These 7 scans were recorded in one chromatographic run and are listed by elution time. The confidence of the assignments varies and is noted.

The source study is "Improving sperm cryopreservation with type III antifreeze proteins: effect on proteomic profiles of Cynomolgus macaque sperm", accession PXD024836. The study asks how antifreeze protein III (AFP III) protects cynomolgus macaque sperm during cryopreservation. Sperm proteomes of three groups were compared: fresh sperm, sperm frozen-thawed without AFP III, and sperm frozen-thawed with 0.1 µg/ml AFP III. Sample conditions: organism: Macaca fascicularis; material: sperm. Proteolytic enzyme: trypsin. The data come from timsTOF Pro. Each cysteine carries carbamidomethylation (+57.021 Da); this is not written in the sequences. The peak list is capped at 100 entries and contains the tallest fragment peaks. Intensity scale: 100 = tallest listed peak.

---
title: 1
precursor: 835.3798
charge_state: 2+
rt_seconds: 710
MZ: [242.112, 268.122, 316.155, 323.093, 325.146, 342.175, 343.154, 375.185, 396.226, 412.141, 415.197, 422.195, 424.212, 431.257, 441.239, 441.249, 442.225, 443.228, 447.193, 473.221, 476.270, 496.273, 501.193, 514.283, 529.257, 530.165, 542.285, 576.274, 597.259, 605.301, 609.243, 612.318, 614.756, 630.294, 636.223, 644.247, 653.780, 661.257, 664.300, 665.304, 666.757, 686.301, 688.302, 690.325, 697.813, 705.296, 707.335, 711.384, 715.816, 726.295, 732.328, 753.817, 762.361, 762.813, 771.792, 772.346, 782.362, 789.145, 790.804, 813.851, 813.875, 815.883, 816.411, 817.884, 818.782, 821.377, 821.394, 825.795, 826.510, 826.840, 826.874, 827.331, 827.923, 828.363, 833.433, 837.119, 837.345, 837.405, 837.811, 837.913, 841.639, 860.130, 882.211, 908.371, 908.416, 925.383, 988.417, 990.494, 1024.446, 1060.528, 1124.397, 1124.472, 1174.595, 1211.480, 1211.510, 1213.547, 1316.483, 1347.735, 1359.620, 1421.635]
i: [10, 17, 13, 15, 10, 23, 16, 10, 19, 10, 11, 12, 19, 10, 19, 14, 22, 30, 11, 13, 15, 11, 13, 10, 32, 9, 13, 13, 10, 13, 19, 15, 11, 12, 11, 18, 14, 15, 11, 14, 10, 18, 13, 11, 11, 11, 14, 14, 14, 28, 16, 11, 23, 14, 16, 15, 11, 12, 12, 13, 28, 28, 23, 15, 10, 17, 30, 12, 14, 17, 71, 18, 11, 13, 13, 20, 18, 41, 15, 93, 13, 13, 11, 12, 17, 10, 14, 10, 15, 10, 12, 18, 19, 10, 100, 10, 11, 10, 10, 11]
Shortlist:
#1 K[Carbamyl]STVSTDSESELESK, probability 35%
Assigned peaks: 1211.510 = y11 | 826.874 = parent-NH3++ | 529.257 = b5-NH3 | 821.394 = y7 | 342.175 = b3-H2O | 762.361 = b7 | 442.225 = b4-NH3 | 908.416 = y8 | 476.270 = y4 | 441.249 = b4-H2O | 753.817 = b14-NH3++ | 697.813 = y13-NH3++ | 242.112 = b2-NH3 | 375.185 = int STVS | 597.259 = y11-H2O++

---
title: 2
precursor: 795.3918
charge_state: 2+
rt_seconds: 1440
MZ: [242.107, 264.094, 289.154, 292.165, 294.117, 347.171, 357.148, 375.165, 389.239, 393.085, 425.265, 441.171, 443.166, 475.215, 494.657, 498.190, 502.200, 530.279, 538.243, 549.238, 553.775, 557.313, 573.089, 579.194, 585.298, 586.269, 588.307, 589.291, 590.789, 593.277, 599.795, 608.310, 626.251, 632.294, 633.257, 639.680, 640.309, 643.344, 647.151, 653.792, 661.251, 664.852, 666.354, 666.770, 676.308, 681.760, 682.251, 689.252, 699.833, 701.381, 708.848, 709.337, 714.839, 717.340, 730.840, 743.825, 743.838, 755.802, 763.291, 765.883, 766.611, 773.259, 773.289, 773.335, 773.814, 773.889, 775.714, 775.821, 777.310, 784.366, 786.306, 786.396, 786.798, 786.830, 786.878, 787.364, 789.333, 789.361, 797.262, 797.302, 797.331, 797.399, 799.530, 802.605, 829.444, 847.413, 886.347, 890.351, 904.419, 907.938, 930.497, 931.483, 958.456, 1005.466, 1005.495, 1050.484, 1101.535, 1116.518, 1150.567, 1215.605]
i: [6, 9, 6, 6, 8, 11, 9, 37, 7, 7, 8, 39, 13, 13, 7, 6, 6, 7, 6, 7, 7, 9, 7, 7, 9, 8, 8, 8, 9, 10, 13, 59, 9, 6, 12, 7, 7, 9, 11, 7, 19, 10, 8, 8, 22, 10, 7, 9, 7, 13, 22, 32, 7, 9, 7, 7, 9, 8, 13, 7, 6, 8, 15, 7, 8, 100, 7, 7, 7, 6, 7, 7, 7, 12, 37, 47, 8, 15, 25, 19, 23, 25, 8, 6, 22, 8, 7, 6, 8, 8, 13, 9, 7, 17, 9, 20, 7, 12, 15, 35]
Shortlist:
#1 CTLPLTGK[Carbamyl]QCVNR, probability 40%
Assigned peaks: 608.310 = y10++ | 375.165 = b3 | 786.878 = parent-NH3++ | 1215.605 = y10 | 676.308 = y5 | 599.795 = y10-NH3++ | 347.171 = a3 | 664.852 = y11++ | 593.277 = b10-NH3++ | 1005.495 = y8 | 585.298 = b5 | 847.413 = y6 | 904.419 = y7 | 699.833 = b12-NH3++ | 786.396 = parent-H2O++ | 1101.535 = y9-NH3 | 289.154 = y2 | 502.200 = int QCVN

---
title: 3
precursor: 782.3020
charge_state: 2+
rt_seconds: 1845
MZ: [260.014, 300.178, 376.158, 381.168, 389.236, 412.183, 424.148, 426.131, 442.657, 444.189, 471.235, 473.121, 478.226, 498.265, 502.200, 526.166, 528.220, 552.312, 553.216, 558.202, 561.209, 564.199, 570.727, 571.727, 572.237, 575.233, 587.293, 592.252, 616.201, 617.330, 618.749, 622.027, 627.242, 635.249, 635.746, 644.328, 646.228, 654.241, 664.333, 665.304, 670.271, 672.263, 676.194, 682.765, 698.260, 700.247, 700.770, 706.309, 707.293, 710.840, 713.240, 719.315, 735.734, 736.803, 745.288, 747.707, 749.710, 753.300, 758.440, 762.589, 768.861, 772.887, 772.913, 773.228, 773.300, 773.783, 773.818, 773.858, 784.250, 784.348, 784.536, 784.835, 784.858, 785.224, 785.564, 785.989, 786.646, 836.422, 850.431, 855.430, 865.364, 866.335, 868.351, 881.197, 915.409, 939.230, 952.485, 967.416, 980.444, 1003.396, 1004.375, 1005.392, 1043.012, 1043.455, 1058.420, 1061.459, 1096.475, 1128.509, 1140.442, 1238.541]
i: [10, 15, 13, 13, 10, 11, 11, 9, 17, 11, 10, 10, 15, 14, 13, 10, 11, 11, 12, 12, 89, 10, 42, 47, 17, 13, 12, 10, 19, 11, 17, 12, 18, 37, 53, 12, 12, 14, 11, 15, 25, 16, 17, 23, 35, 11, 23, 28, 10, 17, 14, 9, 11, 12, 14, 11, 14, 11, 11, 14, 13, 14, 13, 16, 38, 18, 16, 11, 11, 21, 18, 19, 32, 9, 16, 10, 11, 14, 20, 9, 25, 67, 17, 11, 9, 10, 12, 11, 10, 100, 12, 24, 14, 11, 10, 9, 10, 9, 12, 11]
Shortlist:
#1 YMEHHCNNSTDR, probability 99%
Precursor error: -6.1 ppm
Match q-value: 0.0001
Assigned peaks: 1003.396 = y8 | 561.209 = b4 | 866.335 = y7 | 635.746 = y10++ iso1 | 570.727 = y9++ | 773.300 = parent-H2O++ | 635.249 = y10++ | 698.260 = b5 | 706.309 = y6 | 670.271 = a5 | 700.770 = y11++ | 773.783 = parent-NH3++ | 478.226 = y4 | 502.200 = y8++ | 575.233 = y5-NH3 | 1140.442 = y9 | 424.148 = b3

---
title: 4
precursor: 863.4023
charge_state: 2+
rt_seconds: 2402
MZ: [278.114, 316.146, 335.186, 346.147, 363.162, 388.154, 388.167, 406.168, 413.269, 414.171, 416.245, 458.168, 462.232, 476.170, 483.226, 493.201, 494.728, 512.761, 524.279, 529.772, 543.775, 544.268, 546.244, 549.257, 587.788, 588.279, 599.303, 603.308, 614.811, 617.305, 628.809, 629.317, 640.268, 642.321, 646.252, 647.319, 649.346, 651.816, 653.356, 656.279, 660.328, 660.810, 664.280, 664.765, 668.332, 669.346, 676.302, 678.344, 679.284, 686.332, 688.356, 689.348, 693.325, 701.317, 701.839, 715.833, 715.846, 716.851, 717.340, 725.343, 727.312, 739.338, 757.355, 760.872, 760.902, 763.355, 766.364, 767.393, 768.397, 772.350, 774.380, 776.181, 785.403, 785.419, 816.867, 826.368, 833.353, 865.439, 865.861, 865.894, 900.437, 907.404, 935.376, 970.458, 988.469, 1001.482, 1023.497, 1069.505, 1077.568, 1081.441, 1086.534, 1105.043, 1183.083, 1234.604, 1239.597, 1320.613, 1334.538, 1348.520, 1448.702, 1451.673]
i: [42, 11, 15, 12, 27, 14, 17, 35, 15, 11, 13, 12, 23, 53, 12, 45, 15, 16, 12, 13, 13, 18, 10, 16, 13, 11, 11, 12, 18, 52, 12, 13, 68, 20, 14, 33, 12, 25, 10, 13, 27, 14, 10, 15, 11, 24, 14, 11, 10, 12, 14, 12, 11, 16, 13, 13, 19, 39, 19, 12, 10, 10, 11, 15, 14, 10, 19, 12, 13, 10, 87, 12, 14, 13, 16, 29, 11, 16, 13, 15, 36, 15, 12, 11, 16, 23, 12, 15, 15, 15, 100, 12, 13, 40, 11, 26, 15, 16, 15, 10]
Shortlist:
#1 KVNAEGSVDSVFSQVC, probability 99%
Precursor error: -8.1 ppm
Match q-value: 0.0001
Assigned peaks: 1086.534 = b11 | 774.380 = b15++ | 640.268 = y5 | 476.170 = y4-NH3 | 617.305 = b12++ | 493.201 = y4 | 278.114 = y2 | 900.437 = b9 | 406.168 = y3 | 826.368 = y7 | 363.162 = int FSQ | 1320.613 = b13 | 651.816 = b13-H2O++ | 462.232 = int VFSQ | 715.846 = b14-H2O++ | 1448.702 = b14 | 1069.505 = b11-NH3 | 660.810 = b13++ | 785.419 = b8 | 543.775 = b11++ | 768.397 = b8-NH3 | 767.393 = b8-H2O | 686.332 = b7 | 524.279 = b5-H2O | 668.332 = b7-H2O | 970.458 = b10-NH3 | 599.303 = b6 | 739.338 = y6

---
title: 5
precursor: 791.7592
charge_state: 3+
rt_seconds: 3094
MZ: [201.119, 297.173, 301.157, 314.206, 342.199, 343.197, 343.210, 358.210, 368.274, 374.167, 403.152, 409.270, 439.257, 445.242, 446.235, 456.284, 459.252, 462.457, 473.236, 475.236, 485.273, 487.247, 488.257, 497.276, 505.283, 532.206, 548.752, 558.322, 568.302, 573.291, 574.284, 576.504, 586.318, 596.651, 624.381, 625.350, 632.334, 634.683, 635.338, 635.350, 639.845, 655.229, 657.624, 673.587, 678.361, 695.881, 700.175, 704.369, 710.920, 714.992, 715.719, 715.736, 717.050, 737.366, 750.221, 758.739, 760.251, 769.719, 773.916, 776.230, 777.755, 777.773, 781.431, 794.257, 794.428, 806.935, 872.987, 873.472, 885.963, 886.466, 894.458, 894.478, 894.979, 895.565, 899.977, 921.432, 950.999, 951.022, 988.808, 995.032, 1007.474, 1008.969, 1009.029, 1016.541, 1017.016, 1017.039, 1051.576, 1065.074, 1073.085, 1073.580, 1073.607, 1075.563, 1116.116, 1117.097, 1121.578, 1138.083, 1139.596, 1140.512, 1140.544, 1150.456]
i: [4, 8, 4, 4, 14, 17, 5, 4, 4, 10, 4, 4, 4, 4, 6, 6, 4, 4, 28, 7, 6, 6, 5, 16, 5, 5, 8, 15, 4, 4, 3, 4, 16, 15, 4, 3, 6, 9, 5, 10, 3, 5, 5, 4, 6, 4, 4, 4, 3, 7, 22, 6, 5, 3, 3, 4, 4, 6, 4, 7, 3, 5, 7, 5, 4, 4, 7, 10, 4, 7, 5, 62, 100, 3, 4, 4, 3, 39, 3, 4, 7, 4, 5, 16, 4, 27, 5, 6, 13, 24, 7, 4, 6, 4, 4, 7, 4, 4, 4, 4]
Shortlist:
#1 VELMLPEK[Carbamyl]LRPLYNHPAGPR, probability 40%
Assigned peaks: 894.979 = y15++ iso1 | 894.478 = y15++ | 951.022 = y16++ | 473.236 = b4 | 1017.039 = y17++ iso1 | 1073.580 = y18++ iso1 | 715.719 = y18+++ | 586.318 = b5 | 497.276 = y5 | 1016.541 = y17++ | 342.199 = b3 | 1073.085 = y18++ | 374.167 = int ELM | 886.466 = y15-NH3++ iso1 | 781.431 = y13++ | 1051.576 = b18++ | 358.210 = int LML | 445.242 = a4 | 695.881 = y12++ | 885.963 = y15-NH3++ | 568.302 = b5-H2O | 1121.578 = y10 | 201.119 = a2 | 758.739 = y19+++ | 314.206 = a3

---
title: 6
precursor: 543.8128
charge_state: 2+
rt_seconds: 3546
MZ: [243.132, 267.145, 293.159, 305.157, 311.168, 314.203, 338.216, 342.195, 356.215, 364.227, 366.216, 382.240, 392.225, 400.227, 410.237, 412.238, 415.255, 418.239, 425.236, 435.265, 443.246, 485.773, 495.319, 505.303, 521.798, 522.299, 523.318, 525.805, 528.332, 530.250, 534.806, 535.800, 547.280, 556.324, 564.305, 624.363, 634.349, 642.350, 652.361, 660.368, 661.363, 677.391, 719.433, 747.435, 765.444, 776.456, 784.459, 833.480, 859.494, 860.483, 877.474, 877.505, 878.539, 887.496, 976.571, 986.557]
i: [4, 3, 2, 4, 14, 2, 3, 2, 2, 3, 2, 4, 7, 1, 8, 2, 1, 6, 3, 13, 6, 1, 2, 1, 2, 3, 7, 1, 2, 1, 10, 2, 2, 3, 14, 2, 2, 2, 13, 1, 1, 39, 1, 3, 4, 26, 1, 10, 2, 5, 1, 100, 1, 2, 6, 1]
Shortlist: unidentified

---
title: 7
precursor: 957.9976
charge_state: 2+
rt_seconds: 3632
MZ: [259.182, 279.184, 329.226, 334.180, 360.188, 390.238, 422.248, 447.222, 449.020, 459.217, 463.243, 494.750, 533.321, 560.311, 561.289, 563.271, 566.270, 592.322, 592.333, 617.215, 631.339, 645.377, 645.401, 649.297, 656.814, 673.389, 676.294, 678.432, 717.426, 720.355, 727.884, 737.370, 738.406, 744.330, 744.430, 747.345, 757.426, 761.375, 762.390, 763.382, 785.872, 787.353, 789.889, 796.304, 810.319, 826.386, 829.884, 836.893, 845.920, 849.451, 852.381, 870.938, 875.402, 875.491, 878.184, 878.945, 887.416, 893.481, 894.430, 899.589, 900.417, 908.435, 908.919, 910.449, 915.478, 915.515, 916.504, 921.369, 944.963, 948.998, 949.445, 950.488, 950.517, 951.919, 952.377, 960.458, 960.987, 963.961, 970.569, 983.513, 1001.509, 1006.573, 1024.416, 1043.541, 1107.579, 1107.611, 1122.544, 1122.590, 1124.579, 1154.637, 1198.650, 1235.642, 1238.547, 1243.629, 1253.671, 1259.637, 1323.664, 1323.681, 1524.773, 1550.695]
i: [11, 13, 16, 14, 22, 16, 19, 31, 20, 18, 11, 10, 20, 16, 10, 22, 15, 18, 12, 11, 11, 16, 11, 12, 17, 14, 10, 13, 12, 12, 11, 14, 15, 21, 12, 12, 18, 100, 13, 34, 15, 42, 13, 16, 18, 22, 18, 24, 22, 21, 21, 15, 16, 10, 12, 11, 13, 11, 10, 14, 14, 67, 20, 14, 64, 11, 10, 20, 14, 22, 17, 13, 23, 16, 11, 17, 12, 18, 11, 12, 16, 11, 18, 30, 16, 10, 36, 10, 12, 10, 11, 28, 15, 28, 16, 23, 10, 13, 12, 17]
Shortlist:
#1 LIYTTSLTLFPTSNNTK picked at isotope +1, probability 90%
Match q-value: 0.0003
Assigned peaks: 761.375 = y7 | 908.435 = y8 | 1235.642 = y11 | 563.271 = y5 | 948.998 = parent-NH3++ | 744.330 = y7-NH3 | 459.217 = y4-NH3 | 390.238 = b3 | 592.333 = b5 | 1524.773 = y14 | 893.481 = b8 | 1006.573 = b9 | 1122.590 = y10 | 875.491 = b8-H2O